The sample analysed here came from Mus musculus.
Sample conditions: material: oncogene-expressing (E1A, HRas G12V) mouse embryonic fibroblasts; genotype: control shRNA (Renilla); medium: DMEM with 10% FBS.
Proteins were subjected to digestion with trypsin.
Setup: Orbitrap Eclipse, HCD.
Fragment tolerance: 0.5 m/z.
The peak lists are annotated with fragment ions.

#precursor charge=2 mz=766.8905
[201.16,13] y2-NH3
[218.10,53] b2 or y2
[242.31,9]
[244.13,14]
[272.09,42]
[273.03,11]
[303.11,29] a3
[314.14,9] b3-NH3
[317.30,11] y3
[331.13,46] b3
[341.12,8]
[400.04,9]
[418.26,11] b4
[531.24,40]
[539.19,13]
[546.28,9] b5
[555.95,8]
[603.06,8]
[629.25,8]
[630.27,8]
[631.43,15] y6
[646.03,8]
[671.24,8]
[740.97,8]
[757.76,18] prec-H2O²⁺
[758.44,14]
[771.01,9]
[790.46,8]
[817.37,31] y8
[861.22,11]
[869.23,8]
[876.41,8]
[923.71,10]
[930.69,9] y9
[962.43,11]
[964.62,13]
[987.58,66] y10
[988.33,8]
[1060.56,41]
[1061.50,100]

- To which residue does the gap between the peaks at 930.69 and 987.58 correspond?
  The spacing comes out at 56.89. That corresponds to glycine (G), residue mass 57.02.

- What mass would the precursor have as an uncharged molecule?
  That works out to 1531.766 Da: (m/z − 1.00728) × 2.

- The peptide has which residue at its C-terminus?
  Lysine (K).

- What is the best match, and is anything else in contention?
  1. C[Carbamidomethyl]GISQGLADNTVVAK (confidence 99%)

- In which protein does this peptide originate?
  Threonine--tRNA ligase 1, cytoplasmic (Tars1, Q9D0R2), residues 106 to 120.